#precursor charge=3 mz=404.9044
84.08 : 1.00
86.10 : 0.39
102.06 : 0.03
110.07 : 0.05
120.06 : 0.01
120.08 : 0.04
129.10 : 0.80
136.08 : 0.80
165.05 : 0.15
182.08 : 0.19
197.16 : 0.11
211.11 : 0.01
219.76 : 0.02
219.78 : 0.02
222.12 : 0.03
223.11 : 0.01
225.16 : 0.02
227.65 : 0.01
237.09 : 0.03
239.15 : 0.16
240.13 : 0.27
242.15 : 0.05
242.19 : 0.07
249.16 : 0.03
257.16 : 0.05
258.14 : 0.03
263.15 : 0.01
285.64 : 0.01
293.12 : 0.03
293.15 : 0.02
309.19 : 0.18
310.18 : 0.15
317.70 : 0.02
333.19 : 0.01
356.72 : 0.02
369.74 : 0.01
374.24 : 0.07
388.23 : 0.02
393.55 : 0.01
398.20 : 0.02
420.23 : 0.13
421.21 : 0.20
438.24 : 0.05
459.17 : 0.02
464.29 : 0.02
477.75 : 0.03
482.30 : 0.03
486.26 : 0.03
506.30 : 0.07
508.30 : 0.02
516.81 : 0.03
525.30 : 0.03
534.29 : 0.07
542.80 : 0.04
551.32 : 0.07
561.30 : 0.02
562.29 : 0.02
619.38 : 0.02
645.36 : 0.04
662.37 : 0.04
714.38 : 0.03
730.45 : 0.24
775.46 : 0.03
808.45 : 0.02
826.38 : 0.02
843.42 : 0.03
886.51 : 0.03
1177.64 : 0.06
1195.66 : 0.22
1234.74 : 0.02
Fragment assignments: [(84.08, "immonium K-NH3"), (86.10, "immonium L/I"), (102.06, "immonium E"), (136.08, "immonium Y"), (182.08, "y(1)"), (211.11, "y(3)-NH3²⁺"), (225.16, "b(2)-NH3"), (242.19, "b(2)"), (293.15, "y(2)-NH3"), (310.18, "y(2)"), (420.23, "y(3)-H2O"), (421.21, "y(3)-NH3"), (438.24, "y(3)"), (477.75, "y(7)-NH3²⁺"), (482.30, "b(4)-NH3"), (486.26, "y(7)²⁺"), (534.29, "y(4)-NH3"), (542.80, "y(8)²⁺"), (551.32, "y(4)"), (645.36, "b(5)-NH3"), (714.38, "y(5)"), (775.46, "b(6)"), (826.38, "y(6)-NH3"), (843.42, "y(6)"), (886.51, "b(7)-NH3")]
Best candidate: KIKEYIQKY
Probability: 0.99
Bonds covered: 8 of 8
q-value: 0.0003
From protein: Ubiquitin-conjugating enzyme E2 H (UBE2H, P62256)
Position in protein: 140-148
Organism: Homo sapiens
Measured neutral mass: 1211.691 Da
Residues the ladder does not order: none

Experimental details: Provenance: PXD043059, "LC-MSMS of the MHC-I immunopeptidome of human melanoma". Sample organism: Homo sapiens. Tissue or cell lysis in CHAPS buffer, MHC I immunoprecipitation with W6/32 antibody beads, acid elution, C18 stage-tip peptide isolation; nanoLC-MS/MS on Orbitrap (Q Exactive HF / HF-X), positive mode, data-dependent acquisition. Conditions of this sample: extract: MHC class I immunoprecipitated peptides. No digest: the peptides were measured without adding a protease.